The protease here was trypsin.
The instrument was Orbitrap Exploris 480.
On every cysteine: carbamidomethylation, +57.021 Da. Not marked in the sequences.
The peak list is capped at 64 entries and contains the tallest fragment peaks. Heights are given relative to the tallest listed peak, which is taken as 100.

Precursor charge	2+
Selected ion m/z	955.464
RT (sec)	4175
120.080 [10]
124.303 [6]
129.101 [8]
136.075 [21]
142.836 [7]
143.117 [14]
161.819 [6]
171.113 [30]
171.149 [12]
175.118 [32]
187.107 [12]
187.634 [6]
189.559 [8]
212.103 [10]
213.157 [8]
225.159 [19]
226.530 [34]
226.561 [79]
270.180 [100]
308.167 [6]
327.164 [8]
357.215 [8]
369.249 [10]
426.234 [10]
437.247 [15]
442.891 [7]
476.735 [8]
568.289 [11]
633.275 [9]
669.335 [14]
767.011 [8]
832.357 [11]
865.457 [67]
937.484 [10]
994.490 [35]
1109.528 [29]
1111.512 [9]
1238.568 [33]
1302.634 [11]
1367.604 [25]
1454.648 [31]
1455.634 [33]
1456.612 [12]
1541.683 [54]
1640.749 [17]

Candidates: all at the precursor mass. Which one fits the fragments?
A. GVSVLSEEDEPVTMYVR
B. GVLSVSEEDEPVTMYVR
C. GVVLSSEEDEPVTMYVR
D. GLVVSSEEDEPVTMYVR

(D)

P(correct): 99%
Matched peaks: 175.118 is y_1, 437.247 is y_3, 568.289 is y_4, 669.335 is y_5, 865.457 is y_7, 994.490 is y_8, 1109.528 is y_9, 1238.568 is y_10, 1367.604 is y_11, 1454.648 is y_12, 1541.683 is y_13, 1640.749 is y_14, 171.113 is b_2, 270.180 is b_3, 369.249 is b_4, 143.117 is a_2, 187.107 is internal VS, 136.075 is imm. Y